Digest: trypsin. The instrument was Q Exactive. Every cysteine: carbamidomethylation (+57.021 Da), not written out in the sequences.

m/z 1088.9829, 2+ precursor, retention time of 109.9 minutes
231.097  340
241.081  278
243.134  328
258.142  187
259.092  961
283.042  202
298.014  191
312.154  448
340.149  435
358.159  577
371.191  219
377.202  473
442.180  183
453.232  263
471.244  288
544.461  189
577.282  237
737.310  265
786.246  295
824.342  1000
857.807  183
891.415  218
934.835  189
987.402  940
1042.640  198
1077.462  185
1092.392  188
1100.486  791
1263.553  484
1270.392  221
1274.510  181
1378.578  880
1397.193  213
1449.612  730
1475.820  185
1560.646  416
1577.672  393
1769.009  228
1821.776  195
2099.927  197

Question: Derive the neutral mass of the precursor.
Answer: 2175.951 Da; that is (m/z − 1.00728) times 2.

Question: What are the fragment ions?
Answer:
824.342	y7+
259.092	b2+
987.402	y8+
1378.578	y11+
1100.486	y9+
1449.612	y12+
358.159	b3+
1263.553	y10+
377.202	y3+
340.149	b3-H2O+
1560.646	y13-NH3+
1577.672	y13+
231.097	a2+
243.134	int. LE
471.244	b4+
241.081	b2-H2O+
737.310	y6+
453.232	b4-H2O+
577.282	y5+
371.191	int. LEQ
258.142	y2-H2O+
1077.462	b9+

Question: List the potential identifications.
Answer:
#1 EEVLEQADYLYSCAETEK (prob. 0.99)

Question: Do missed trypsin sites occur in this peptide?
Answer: No site was missed.